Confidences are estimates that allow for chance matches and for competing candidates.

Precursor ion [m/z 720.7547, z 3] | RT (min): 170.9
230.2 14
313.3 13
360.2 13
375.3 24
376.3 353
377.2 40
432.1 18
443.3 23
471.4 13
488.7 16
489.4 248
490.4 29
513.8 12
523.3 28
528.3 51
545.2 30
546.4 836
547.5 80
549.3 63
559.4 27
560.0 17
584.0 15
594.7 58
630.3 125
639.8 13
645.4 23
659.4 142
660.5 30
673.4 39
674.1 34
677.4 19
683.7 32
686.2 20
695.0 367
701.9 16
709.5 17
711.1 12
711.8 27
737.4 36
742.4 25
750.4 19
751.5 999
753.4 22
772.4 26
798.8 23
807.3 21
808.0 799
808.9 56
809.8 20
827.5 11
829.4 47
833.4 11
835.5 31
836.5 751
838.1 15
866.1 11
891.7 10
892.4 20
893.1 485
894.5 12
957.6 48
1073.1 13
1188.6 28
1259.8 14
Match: (tmt)-NVTTALQC(cam)AAEILGLK(tmt) - 0.99
Modified residues: a TMT 6/10/11-plex tag on the N-terminus, carbamidomethylation on C8 and a TMT 6/10/11-plex tag on K16
Monoisotopic mass: 2159.2390 Da
Bond coverage: 12 of 15
From protein: Arsenite methyltransferase (PAPYR_6075, A0ABQ8UL97)
Species: Paratrimastix pyriformis
Fragment ions: 376.3 y1 | 377.2 y1 isotope | 443.3 b2 | 489.4 y2 | 490.4 y2 isotope | 528.3 y3-H2O | 546.4 y3 | 547.5 y3 isotope | 559.4 b8^2 | 630.3 b10^2 | 645.4 b4 | 659.4 y4 | 660.5 y4 isotope | 695.0 b11^2 | 742.4 b12-H2O^2 | 751.5 b12^2 | 772.4 y5 | 808.0 b13^2 | 829.4 b6 | 836.5 b14^2 | 893.1 b15^2 | 957.6 b7 | 1188.6 b9

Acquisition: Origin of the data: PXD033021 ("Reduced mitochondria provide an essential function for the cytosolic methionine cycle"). The sample is from Paratrimastix pyriformis. The digestion used trypsin. MS instrument: Orbitrap Fusion | fragmentation: CID. Expect fragment mass errors of up to 0.5 m/z.